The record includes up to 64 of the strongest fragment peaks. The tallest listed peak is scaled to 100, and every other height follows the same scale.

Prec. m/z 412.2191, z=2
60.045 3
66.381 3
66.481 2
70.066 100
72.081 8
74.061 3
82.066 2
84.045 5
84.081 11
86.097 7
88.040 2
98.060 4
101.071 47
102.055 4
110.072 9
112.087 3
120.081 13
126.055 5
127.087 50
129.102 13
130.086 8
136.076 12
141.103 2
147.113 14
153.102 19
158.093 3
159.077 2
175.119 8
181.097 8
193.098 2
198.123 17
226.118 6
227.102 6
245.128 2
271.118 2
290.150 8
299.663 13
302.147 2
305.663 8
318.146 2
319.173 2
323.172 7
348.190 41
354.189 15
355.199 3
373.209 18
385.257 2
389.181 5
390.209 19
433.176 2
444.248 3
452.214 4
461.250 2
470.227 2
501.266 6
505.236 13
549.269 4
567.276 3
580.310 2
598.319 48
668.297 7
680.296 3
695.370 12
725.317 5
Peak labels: 70.07 is imm. P; 84.05 is imm. E-H2O; 84.08 is imm. K-NH3; 101.07 is a1; 102.06 is imm. E; 129.10 is y1-H2O; 130.09 is y1-NH3; 147.11 is y1; 198.12 is a2; 226.12 is b2; 227.10 is internal PE; 299.66 is y6²⁺; 323.17 is b3; 348.19 is y7²⁺; 355.20 is y3-H2O; 373.21 is y3; 444.25 is y4; 452.21 is internal PGAPE; 501.27 is y5; 549.27 is internal PPGAPE; 580.31 is y6-H2O; 598.32 is y6; 695.37 is y7
Peptide matches:
#1 (+57.02)-APPGAPEK, probability 85%
#2 something else, probability 15%
Share of listed intensity explained: 59% | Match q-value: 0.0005 | Protein match: Synaptophysin (Syp, Q62277) | Residues: 236-243

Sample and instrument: Sample: Mus musculus. Experimental condition: genotype: wild type. Enzymatic digestion was performed using trypsin. Mass spectrometer: Q Exactive Plus. Fragmentation method: HCD.